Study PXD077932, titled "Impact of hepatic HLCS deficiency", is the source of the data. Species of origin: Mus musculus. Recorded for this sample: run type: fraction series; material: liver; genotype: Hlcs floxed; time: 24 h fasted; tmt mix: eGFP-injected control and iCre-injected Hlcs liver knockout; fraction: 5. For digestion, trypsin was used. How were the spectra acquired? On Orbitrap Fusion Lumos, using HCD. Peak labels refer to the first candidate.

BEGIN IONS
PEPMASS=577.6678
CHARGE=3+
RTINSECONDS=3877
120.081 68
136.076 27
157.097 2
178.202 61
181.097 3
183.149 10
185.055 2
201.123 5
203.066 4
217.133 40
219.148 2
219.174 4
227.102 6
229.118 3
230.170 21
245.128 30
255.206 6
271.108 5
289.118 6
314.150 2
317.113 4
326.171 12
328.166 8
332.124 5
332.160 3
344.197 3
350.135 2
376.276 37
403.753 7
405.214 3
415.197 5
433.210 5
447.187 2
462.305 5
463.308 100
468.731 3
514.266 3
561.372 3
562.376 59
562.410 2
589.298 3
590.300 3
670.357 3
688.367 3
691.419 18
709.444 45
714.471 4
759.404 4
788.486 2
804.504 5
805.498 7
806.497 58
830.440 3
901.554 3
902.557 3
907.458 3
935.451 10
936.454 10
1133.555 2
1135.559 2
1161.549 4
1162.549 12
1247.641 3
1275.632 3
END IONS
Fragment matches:
376.276  y1 +K[TMT6plex]
463.308  y2 +S
691.419  y4 +DL
804.504  y5 +L
901.554  y6 +P
332.160  b3 +SPF
433.210  b4 +T
589.298  b6 +VG
688.367  b7 +V
759.404  b8 +A
830.440  b9 +A
314.150  b3-H2O
415.197  b4-H2O
514.266  b5-H2O
670.357  b7-H2O
157.097  a2
405.214  a4
326.171  PLD internal
120.081  immonium F
230.170  cleaved tag
902.557  y6 13C
Potential peptides:
1. SPFTVGVAAPLDLSK[TMT6plex] [high, 99%]
Mods: a TMT 6/10/11-plex tag on K15 | Chemical formula: C77[13C]4H132N17[15N]O23 | Precursor error: -0.1 ppm | Intensity explained: 39% | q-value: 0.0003 | Source protein: Filamin-B (Flnb, Q80X90) | Organism: Mus musculus | Stretches of unproven order: S1-F3, V5-G6, D12-L13